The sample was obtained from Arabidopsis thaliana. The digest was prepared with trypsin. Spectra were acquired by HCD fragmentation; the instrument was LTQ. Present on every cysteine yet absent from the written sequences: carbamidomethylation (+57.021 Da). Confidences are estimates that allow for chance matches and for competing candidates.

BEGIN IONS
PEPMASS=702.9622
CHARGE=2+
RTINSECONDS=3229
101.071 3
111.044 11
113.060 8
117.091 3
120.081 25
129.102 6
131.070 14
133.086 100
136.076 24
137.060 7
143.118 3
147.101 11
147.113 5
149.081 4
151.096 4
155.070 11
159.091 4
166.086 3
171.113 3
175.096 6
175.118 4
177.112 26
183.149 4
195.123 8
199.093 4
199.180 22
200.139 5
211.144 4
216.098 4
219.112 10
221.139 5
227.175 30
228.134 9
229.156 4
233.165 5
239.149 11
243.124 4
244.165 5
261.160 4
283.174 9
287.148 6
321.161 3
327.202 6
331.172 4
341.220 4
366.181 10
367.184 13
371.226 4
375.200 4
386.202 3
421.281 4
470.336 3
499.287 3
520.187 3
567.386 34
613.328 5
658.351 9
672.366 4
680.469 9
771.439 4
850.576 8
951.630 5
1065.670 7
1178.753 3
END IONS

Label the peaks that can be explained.
  129.102 y(1)-H2O
  147.113 y(1)
  199.180 a(2)
  227.175 b(2)
  341.220 LIN internal
  386.202 INTG internal
  421.281 ILPP internal
  470.336 y(4)
  567.386 y(5)
  680.469 y(6)
  850.576 y(8)
  951.630 y(9)
  1065.670 y(10)
  1178.753 y(11)

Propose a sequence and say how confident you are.
LLINTGILPPLIK
ID confidence: confident, 99%

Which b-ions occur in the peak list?
b2.